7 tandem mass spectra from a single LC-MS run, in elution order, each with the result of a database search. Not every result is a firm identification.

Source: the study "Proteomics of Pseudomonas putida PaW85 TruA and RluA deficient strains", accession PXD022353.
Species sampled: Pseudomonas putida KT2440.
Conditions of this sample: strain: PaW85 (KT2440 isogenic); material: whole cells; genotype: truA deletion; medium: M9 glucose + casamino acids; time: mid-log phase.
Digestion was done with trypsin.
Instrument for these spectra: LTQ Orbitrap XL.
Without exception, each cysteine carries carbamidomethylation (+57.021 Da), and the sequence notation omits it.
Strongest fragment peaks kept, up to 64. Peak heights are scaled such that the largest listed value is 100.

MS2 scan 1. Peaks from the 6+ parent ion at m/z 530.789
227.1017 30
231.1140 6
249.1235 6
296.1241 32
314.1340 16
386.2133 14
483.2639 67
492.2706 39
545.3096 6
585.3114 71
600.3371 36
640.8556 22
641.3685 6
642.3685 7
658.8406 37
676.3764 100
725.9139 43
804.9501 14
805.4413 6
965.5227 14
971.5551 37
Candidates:
1. AIEIKAPTFPESVADGTVATWHKKPGEAVK with an M+2 precursor | toss-up, 60%
2. something unlisted | toss-up, 40%
Assigned peaks:
y6: 600.3371
y11++: 640.8556
y12++: 676.3764
y13++: 725.9139
y15++: 804.9501
b9: 971.5551
PE internal: 227.1017
TF-H2O internal: 231.1140
TF internal: 249.1235
PES-H2O internal: 296.1241
PES internal: 314.1340

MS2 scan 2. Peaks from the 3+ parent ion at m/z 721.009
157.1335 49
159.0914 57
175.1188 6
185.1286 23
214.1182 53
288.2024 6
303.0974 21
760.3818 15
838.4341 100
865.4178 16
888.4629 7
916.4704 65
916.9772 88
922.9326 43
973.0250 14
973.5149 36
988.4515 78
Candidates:
1. ALMDELLRENQDDEAEIR with an M+1 precursor | very likely, 90%
Elemental formula: C88H146N26O35S
Share of listed intensity explained: 33%
Stretches of unproven order: A1-L2, E5-E16
Assigned peaks:
y1: 175.1188
y2: 288.2024
y14++: 865.4178
y15++: 922.9326
y16++: 988.4515
b2: 185.1286
a2: 157.1335

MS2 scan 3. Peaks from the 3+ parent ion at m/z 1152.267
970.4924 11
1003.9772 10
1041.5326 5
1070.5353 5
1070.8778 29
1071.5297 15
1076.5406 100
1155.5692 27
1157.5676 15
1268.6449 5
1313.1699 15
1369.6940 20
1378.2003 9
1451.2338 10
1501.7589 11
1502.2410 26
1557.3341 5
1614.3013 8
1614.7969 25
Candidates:
1. LLPQTFEGGTLQSKEIDNLTINAGQLTHAMGR with an M+1 precursor | toss-up, 40%
2. LLPQTFEGGTIQSKEIDNLTINAGQLTHAMGR with an M+1 precursor | toss-up, 40%
3. LLPQTFEGGTIQSKEIDNLTLNAGQLTHAMGR with an M+1 precursor | long shot, 5%
Mass alone cannot separate the I and L versions.
Assigned peaks, taking the likeliest candidate:
y9: 970.4924
y10: 1041.5326
y11: 1155.5692
y12: 1268.6449
y13: 1369.6940
y25++: 1313.1699
y27++: 1451.2338
y28++: 1501.7589
y30++: 1614.3013
y20-NH3++: 1076.5406
y30++ M+1: 1614.7969

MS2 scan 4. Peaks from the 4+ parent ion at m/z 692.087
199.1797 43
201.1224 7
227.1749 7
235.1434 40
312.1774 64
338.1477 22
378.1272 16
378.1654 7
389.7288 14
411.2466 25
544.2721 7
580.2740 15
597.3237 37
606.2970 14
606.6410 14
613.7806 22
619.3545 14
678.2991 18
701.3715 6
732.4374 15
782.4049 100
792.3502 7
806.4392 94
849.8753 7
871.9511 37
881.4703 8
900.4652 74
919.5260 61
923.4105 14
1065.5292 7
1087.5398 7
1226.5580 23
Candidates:
1. LLEAHELIFDDLEDDDVGQWVHR with an M+1 precursor | near certain, 99%
Elemental formula: C123H182N32O41
Share of listed intensity explained: 67%
Stretches of unproven order: E3-L7, D11-L12, G18-Q19, H22-R23
Assigned peaks:
y2: 312.1774
y3: 411.2466
y4: 597.3237
y6: 782.4049
y7: 881.4703
y10: 1226.5580
y10++: 613.7806
y11++: 678.2991
y13++: 792.3502
y14++: 849.8753
y15++: 923.4105
b2: 227.1749
b7: 806.4392
b8: 919.5260
a2: 199.1797
EAH internal: 338.1477
FDD internal: 378.1272

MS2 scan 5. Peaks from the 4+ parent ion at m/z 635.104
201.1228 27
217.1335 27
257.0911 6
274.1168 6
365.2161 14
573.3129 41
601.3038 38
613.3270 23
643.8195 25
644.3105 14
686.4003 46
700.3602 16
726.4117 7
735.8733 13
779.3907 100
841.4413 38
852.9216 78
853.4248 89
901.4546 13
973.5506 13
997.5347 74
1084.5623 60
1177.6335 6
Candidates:
1. EVTKHLPNVEVIGFSSLLAHFAK with an M+1 precursor | long shot, 30%
2. EVTKHLPNVEVLGFSSLLAHFAK with an M+1 precursor | long shot, 30%
3. something unlisted | toss-up, 40%
Mass alone cannot separate the I and L versions.
Assigned peaks, taking the likeliest candidate:
y3: 365.2161
y5: 573.3129
y6: 686.4003
y9: 973.5506
y11: 1177.6335
a2: 201.1228

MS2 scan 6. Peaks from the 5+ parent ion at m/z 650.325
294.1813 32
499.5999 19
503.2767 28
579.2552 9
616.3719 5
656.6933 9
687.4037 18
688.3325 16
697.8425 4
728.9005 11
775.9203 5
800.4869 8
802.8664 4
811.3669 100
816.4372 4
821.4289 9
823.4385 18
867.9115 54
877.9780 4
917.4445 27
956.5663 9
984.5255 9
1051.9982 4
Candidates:
1. QRFEADARQEAFGDLVQASFYEAIVEQK with an M+2 precursor | very likely, 90%
Elemental formula: C144H217N39O47
Share of listed intensity explained: 61%
Stretches of unproven order: Q1-D14, Q17-Y21, V25-K28
Assigned peaks:
y4: 503.2767
y5: 616.3719
y6: 687.4037
y7: 816.4372
b14++: 811.3669
b15++: 867.9115
b16++: 917.4445
y12-H2O++: 697.8425
b14-NH3++: 802.8664
b19-NH3++: 1051.9982

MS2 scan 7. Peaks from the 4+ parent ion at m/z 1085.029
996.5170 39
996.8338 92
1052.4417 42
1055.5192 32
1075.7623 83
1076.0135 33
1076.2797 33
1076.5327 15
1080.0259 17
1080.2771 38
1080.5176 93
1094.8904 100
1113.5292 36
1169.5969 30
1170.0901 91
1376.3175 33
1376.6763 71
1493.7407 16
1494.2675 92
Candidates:
1. AHGWDNLEEPQAPATEHLLDAWLSALQAANRPGVDEQQR with an M+3 precursor | long shot, 20%
2. AHGWDNLEEPQAPATEHLLDAWLSALQAAN(+0.98)RPGVDEQQR with an M+2 precursor | long shot, 20%
3. AHGWDNLEEPQAPATEHLLDAWLSALQAANRPGVDEQQ(+0.98)R with an M+2 precursor | long shot, 5%
4. AHGWDNLEEPQAPATEHLLDAWLSALQAANRPGVDEQ(+0.98)QR with an M+2 precursor | long shot, 5%
5. something unlisted | toss-up, 50%
Either deamidation, or the instrument picked a heavier isotope.
Assigned peaks, taking the likeliest candidate:
y21++: 1169.5969
y30+++: 1094.8904
b9: 1052.4417
p-NH3++++: 1080.0259
p-NH3++++ M+1: 1080.2771
y21++ M+1: 1170.0901